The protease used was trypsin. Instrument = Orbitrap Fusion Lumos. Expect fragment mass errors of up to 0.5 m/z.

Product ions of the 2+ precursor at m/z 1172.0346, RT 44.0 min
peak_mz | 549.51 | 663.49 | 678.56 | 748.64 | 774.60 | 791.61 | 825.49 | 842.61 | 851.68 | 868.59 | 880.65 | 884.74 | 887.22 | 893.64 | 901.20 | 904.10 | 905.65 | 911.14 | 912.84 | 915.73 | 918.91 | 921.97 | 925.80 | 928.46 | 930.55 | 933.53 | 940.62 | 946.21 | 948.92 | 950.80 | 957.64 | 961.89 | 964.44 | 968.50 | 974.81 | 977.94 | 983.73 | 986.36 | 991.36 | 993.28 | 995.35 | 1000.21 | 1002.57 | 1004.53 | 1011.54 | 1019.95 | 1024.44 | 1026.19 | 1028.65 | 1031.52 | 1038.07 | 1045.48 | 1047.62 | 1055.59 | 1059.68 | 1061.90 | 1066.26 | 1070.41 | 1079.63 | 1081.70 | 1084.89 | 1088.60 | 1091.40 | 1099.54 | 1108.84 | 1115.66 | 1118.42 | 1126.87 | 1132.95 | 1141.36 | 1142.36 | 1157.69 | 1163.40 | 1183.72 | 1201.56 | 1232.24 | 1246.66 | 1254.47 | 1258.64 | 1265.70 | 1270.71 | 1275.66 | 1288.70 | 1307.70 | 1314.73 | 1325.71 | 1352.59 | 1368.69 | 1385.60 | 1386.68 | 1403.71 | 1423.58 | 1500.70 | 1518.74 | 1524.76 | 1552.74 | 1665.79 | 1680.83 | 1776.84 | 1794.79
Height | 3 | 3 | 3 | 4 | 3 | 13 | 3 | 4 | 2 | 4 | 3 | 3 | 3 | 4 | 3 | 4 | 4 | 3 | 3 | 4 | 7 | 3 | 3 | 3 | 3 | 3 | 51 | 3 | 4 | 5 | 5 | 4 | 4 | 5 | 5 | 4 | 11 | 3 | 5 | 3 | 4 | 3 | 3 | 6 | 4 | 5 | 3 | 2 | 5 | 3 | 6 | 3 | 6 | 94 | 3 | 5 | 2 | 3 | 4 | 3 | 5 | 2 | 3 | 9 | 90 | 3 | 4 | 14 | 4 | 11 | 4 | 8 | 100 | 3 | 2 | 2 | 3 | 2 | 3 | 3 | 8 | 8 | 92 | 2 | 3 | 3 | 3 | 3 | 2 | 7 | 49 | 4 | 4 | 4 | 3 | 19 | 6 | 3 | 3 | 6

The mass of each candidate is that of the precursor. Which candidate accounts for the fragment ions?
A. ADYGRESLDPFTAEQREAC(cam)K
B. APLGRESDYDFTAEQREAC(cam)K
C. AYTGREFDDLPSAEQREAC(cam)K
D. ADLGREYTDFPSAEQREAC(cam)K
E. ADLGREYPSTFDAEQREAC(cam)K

Select C (AYTGREFDDLPSAEQREAC(cam)K).

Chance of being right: 98%
Ions assigned: 663.49 -> y5, 791.61 -> y6, 1288.70 -> y11, 1403.71 -> y12, 1518.74 -> y13, 1665.79 -> y14, 1794.79 -> y15, 825.49 -> b7, 940.62 -> b8, 1055.59 -> b9, 1265.70 -> b11, 1352.59 -> b12, 1423.58 -> b13, 1552.74 -> b14, 1680.83 -> b15, 983.73 -> b17++, 1157.69 -> y10-H2O, 1270.71 -> y11-H2O, 1385.60 -> y12-H2O, 1386.68 -> y12-NH3, 1500.70 -> y13-H2O, 1776.84 -> y15-H2O, 1163.40 -> prec-H2O++